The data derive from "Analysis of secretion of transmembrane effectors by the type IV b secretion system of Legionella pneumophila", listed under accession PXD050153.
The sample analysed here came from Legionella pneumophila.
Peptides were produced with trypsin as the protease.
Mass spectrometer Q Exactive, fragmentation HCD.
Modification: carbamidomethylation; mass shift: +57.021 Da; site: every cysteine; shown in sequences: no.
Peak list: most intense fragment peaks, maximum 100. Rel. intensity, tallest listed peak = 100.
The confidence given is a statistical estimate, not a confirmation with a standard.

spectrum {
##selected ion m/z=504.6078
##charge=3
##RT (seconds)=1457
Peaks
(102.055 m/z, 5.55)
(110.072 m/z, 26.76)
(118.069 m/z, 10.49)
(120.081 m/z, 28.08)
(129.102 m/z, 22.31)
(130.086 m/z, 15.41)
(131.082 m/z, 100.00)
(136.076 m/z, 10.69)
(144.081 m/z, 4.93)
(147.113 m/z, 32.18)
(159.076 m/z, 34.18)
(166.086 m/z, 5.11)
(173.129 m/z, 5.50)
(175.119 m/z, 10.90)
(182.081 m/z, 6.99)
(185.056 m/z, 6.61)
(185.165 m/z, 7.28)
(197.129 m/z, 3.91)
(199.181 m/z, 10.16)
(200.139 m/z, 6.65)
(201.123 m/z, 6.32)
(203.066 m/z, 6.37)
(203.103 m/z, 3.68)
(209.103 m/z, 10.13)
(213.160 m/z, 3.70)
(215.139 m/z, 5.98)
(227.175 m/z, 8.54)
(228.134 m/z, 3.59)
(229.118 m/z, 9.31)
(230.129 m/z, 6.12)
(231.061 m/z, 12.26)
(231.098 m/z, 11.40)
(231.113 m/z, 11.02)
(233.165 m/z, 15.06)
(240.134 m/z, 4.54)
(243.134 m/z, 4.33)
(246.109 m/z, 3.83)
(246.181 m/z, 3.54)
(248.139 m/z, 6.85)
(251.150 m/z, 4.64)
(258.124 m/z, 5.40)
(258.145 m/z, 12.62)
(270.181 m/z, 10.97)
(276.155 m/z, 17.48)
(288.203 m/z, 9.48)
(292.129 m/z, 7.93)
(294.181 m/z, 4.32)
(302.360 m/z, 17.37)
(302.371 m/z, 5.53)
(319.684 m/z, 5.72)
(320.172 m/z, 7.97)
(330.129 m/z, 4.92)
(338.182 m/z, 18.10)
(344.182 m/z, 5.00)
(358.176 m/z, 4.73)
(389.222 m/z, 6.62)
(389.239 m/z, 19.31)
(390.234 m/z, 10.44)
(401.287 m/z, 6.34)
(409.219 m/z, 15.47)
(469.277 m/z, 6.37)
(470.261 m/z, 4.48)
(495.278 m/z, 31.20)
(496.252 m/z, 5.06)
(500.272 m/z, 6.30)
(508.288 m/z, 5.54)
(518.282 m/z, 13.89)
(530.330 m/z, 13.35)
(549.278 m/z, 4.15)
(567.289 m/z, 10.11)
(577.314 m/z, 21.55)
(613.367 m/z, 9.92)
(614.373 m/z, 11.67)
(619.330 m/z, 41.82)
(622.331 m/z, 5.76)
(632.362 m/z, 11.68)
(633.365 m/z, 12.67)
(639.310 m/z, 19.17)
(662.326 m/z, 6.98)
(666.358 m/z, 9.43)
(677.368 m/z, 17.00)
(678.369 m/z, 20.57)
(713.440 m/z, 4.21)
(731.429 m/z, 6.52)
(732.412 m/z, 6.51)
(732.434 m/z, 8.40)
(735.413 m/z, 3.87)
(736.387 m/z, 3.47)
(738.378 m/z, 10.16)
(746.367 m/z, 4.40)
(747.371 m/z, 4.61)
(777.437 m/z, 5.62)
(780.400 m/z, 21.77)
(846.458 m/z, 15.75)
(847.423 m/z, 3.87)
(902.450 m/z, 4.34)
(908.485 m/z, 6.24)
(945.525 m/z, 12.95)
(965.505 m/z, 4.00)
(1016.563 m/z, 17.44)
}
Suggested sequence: SASLHAVNITEIEK
Estimated confidence: very high, 99%
Next best: none in contention
PTMs: none
Molecular formula: C65H110N18O23
Calculated mass: 1510.7991 Da
Precursor error: +1.6 ppm
Share of listed intensity explained: 54%
Backbone bonds with an ion: 12 of 13
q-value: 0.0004
Residues the ladder does not order: S1-A2
Ions assigned: {"102.055": "E immonium", "110.072": "H immonium", "129.102": "y1-H2O", "130.086": "y1-NH3", "131.082": "a2", "147.113": "y1", "159.076": "b2", "173.129": "internal SL-CO", "197.129": "internal IT-H2O", "200.139": "internal NI-CO", "201.123": "internal SL", "203.103": "internal TE-CO", "209.103": "internal HA", "215.139": "internal IT", "228.134": "internal NI", "231.098": "internal TE", "243.134": "internal EI", "246.109": "b3", "251.150": "internal LH", "258.145": "y2-H2O", "276.155": "y2", "320.172": "internal SLH-H2O", "338.182": "internal SLH", "344.182": "internal ITE", "389.239": "y3", "409.219": "internal ASLH", "496.252": "b5", "500.272": "y4-H2O", "518.282": "y4", "549.278": "b6-H2O", "567.289": "b6", "577.314": "y10^2", "619.330": "y5", "666.358": "b7", "677.368": "y12^2", "732.412": "y6", "780.400": "b8", "846.458": "y7", "945.525": "y8", "1016.563": "y9"}